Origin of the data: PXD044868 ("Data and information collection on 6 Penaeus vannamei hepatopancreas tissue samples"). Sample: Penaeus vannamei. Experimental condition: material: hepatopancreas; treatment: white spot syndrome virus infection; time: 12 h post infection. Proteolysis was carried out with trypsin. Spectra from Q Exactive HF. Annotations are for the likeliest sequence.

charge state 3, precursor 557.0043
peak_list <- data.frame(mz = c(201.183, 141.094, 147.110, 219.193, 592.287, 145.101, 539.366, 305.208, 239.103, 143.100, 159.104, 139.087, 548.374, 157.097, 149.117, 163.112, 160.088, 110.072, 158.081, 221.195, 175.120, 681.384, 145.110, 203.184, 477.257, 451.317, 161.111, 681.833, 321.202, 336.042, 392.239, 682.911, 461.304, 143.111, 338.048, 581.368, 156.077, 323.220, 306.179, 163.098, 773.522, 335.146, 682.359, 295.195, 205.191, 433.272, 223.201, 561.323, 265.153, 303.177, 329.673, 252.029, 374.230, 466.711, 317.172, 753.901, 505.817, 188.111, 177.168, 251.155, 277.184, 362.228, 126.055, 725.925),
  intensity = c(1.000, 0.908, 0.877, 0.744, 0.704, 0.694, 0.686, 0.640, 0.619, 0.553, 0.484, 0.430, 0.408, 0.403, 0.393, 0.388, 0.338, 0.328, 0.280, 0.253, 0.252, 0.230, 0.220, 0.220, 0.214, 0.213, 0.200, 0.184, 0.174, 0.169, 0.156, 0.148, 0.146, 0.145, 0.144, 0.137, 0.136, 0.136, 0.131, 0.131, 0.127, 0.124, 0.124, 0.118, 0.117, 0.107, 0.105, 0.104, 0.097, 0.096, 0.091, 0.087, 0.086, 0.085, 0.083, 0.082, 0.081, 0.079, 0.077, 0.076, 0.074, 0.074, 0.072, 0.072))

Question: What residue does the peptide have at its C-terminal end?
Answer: The residue is lysine (K).

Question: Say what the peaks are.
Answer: 451.317 y1 +K(+304.21); 548.374 y2 +P; 323.220 y3²⁺ +P; 539.366 y4²⁺ +K(+304.21); 477.257 b2 +(+304.21)-DG; 592.287 b3 +D; 561.323 b5²⁺ +K(+304.21)P; 392.239 a1

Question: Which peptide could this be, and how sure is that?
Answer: (+304.21)-DGDK(+304.21)PPK(+304.21)
Estimated confidence: 95%
Could also be: none in contention